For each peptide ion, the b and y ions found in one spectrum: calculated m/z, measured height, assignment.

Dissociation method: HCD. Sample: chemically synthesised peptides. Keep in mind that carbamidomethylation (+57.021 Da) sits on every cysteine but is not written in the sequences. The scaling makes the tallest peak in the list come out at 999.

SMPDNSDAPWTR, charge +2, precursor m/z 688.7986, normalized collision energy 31
175.119 [55] "y1"
219.080 [40] "b2"
276.167 [28] "y2"
462.246 [18] "y3"
559.299 [325] "y4"
579.762 [999] "y10(2+)"
630.336 [300] "y5"
645.283 [20] "y11(2+)"
745.363 [165] "y6"
832.395 [146] "y7"
946.438 [261] "y8"
1061.465 [228] "y9"
1158.517 [350] "y10"

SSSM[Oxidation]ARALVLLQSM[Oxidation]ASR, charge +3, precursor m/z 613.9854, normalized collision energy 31
175.071 [74] "b2"
175.119 [244] "y1"
262.151 [58] "y2"
284.131 [52] "y5(2+)"
333.188 [140] "y3"
348.161 [56] "y6(2+)"
354.161 [114] "b7(2+)"
404.703 [78] "y7(2+)"
410.703 [196] "b8(2+)"
460.237 [320] "b9(2+)"
461.245 [71] "y8(2+)"
480.223 [195] "y4"
516.779 [171] "b10(2+)"
567.255 [792] "y5"
573.321 [50] "b11(2+)"
637.350 [52] "b12(2+)"
695.314 [999] "y6"
707.314 [154] "b7"
754.384 [78] "b14(2+)"
789.903 [80] "b15(2+)"
808.398 [620] "y7"
820.398 [709] "b8"
833.419 [108] "b16(2+)"
833.442 [108] "y15(2+)"
919.467 [856] "b9"
921.482 [233] "y8"
1020.551 [66] "y9"
1032.551 [537] "b10"
1145.635 [111] "b11"

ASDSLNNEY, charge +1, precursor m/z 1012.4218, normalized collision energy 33
159.076 [364] "b2"
182.081 [86] "y1"
274.103 [352] "b3"
311.124 [91] "y2"
361.135 [999] "b4"
425.167 [64] "y3"
474.219 [302] "b5"
588.262 [305] "b6"
702.305 [172] "b7"
831.348 [156] "b8"

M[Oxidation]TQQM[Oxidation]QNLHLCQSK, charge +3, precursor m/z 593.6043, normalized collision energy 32
147.113 [171] "y1"
234.145 [281] "y2"
249.090 [379] "b2"
362.203 [144] "y3"
377.149 [141] "b3"
386.692 [340] "y6(2+)"
443.234 [206] "y7(2+)"
500.256 [272] "y8(2+)"
522.234 [820] "y4"
564.285 [235] "y9(2+)"
635.318 [710] "y5"
637.803 [673] "y10(2+)"
701.832 [345] "y11(2+)"
765.861 [220] "y12(2+)"
772.377 [999] "y6"
816.385 [163] "y13(2+)"
885.461 [291] "y7"
999.504 [248] "y8"
1127.563 [167] "y9"

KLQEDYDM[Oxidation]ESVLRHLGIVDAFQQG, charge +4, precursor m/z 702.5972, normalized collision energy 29
204.098 [236] "y2"
242.186 [47] "b2"
332.156 [33] "y3"
499.287 [27] "b4"
614.314 [26] "b5"
644.316 [194] "b16(3+)"
682.010 [143] "b17(3+)"
715.033 [124] "b18(3+)"
753.376 [999] "b19(3+)"
776.933 [28] "y14(2+)"
777.055 [806] "b20(3+)"
777.378 [895] "b6"
826.077 [94] "b21(3+)"
868.764 [112] "b22(3+)"
880.917 [64] "b14(2+)"
937.459 [59] "b15(2+)"
1022.512 [62] "b17(2+)"
1165.078 [89] "b20(2+)"
1238.612 [38] "b21(2+)"

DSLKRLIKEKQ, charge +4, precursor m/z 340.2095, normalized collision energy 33
147.076 [604] "y1"
203.066 [194] "b2"
266.658 [120] "y4(2+)"
275.171 [578] "y2"
276.176 [97] "b7(3+)"
300.677 [97] "b5(2+)"
305.531 [68] "y7(3+)"
348.229 [277] "y8(3+)"
357.219 [42] "b6(2+)"
379.742 [55] "y6(2+)"
385.924 [959] "y9(3+)"
404.214 [320] "y3"
413.761 [45] "b7(2+)"
414.935 [720] "y10(3+)"
457.793 [188] "y7(2+)"
477.808 [53] "b8(2+)"
521.840 [999] "y8(2+)"
532.309 [404] "y4"
578.382 [188] "y9(2+)"
600.346 [93] "b5"
645.393 [91] "y5"
758.477 [43] "y6"

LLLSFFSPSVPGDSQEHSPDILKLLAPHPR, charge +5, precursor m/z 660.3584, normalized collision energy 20
227.175 [150] "b2"
272.172 [8] "y2"
340.259 [28] "b3"
427.292 [16] "b4"
506.283 [38] "y4"
574.360 [29] "b5"
577.320 [34] "y5"
579.380 [10] "y10(2+)"
646.690 [17] "y17(3+)"
685.032 [13] "y18(3+)"
685.419 [11] "y12(2+)"
690.405 [27] "y6"
704.039 [14] "y19(3+)"
721.428 [50] "b6"
728.935 [8] "y13(2+)"
736.390 [999] "y20(3+)"
769.413 [81] "y21(3+)"
798.424 [41] "y22(3+)"
808.460 [44] "b7"
830.775 [100] "y23(3+)"
859.786 [23] "y24(3+)"
992.545 [75] "b9"
1091.614 [38] "b10"
1104.082 [16] "y20(2+)"

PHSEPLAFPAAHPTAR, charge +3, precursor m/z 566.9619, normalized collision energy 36
175.119 [210] "y1"
235.119 [564] "b2"
274.627 [34] "b5(2+)"
291.161 [32] "y5(2+)"
362.198 [42] "y7(2+)"
410.725 [296] "y8(2+)"
444.257 [651] "y4"
451.194 [138] "b4"
548.246 [38] "b5"
581.315 [179] "y5"
652.353 [211] "y6"
661.330 [58] "b6"
723.390 [173] "y7"
732.367 [185] "b7"
820.442 [999] "y8"
879.436 [58] "b8"
967.511 [142] "y9"
1038.548 [126] "y10"
1248.685 [44] "y12"

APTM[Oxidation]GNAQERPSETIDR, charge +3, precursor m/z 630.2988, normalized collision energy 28
169.097 [181] "b2"
175.119 [160] "y1"
270.145 [102] "b3"
409.206 [11] "y7(2+)"
417.180 [69] "b4"
474.202 [15] "b5"
487.257 [63] "y8(2+)"
504.278 [34] "y4"
536.746 [52] "b10(2+)"
551.778 [43] "y9(2+)"
588.245 [14] "b6"
615.807 [99] "y10(2+)"
651.326 [120] "y11(2+)"
708.347 [155] "y12(2+)"
736.858 [856] "y13(2+)"
743.833 [15] "b14(2+)"
787.340 [12] "b8"
800.375 [10] "b15(2+)"
810.376 [516] "y14(2+)"
817.405 [98] "y7"
857.889 [107] "b16(2+)"
860.900 [999] "y15(2+)"
909.426 [51] "y16(2+)"

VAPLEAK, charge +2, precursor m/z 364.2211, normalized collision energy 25
147.113 [97] "y1"
171.113 [243] "b2"
279.168 [999] "y5(2+)"
460.277 [71] "y4"
557.329 [623] "y5"

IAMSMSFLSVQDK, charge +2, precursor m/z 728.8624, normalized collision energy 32
147.113 [103] "y1"
185.128 [999] "b2"
262.140 [251] "y2"
316.169 [102] "b3"
390.198 [279] "y3"
403.201 [157] "b4"
462.245 [8] "y8(2+)"
489.267 [196] "y4"
534.241 [19] "b5"
576.299 [420] "y5"
621.273 [24] "b6"
689.383 [285] "y6"
768.342 [27] "b7"
836.451 [199] "y7"
881.426 [9] "b8"
923.483 [437] "y8"
1054.524 [183] "y9"
1141.556 [348] "y10"
1272.596 [193] "y11"
1343.633 [102] "y12"